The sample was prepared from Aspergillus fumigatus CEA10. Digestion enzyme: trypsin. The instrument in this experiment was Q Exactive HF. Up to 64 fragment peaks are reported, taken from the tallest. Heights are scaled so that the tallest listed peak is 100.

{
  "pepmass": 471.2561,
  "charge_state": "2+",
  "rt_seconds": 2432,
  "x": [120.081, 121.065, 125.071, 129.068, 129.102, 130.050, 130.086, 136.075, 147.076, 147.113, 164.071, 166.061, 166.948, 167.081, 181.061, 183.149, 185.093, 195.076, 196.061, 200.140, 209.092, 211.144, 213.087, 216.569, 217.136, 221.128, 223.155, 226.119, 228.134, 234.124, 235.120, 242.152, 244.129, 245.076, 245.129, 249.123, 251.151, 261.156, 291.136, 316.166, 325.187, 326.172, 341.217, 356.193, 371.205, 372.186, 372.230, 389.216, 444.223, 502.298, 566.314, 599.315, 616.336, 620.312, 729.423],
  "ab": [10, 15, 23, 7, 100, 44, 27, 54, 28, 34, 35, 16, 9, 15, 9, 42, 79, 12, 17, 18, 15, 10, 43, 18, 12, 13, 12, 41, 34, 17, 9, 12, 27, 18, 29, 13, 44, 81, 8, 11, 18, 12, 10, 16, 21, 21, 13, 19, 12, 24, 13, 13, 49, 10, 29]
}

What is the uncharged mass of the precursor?
940.498 Da; that is (m/z − 1.00728) times 2.

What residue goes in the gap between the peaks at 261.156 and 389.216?
The gap equals 128.060 and corresponds to glutamine (Q), which has a residue mass of 128.059.

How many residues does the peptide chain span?
8 residues.

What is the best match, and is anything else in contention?
DPLNLQNK
Conf.: 99%

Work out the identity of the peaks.
y1-H2O at 129.102 | y1-NH3 at 130.086 | y1 at 147.113 | a2 at 185.093 | b2-H2O at 195.076 | b2 at 213.087 | y2-NH3 at 244.129 | y2 at 261.156 | int. PLN at 325.187 | b3 at 326.172 | int. LNL at 341.217 | int. NLQ at 356.193 | y3-H2O at 371.205 | y3-NH3 at 372.186 | y3 at 389.216 | y4 at 502.298 | y5-NH3 at 599.315 | y5 at 616.336 | y6 at 729.423

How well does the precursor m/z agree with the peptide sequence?
That is an error of -0.2 ppm, since the calculated m/z is 471.2562.

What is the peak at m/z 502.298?
The peak at m/z 502.298 is y4: the last 4 residues (LQNK), charge 1+.